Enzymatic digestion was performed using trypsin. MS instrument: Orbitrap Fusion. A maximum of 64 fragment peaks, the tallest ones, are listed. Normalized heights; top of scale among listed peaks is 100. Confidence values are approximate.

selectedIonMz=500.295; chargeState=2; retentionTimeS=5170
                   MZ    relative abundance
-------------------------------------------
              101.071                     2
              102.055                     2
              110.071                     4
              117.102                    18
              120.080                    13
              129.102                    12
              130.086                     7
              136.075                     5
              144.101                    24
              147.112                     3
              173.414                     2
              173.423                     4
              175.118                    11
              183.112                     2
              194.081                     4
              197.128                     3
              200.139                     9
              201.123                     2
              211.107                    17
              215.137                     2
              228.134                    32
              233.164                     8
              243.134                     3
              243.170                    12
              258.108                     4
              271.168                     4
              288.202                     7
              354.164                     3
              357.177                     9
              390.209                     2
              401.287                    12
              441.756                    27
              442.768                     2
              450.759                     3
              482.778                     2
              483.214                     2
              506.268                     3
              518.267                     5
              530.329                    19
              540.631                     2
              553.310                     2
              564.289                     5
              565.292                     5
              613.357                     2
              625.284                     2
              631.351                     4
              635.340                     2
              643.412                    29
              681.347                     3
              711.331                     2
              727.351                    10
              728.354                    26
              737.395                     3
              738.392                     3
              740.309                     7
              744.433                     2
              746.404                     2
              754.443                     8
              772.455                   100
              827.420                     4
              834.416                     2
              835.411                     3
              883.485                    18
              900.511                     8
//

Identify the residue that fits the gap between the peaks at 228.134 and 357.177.
Between the peaks lies a gap of 129.043, matching glutamate (E), for which the residue mass is 129.043.

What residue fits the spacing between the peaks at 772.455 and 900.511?
gap=128.056; residue=glutamine (Q); residue mass=128.059

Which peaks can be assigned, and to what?
  175.118 y_1
  288.202 y_2
  401.287 y_3
  530.329 y_4
  643.412 y_5
  772.455 y_6
  900.511 y_7
  450.759 y_7++
  228.134 b_2
  357.177 b_3
  754.443 y_6-H2O
  883.485 y_7-NH3
  441.756 y_7-H2O++
  211.107 b_2-NH3
  200.139 a_2
  215.137 int. EL-CO
  243.134 int. EL
  258.108 int. QE
  101.071 imm. Q
  102.055 imm. E

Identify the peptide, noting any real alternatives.
VQELEILR [0.99]

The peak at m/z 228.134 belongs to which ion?
The peak at m/z 228.134 is b_2: the first 2 residues (VQ), charge 1+.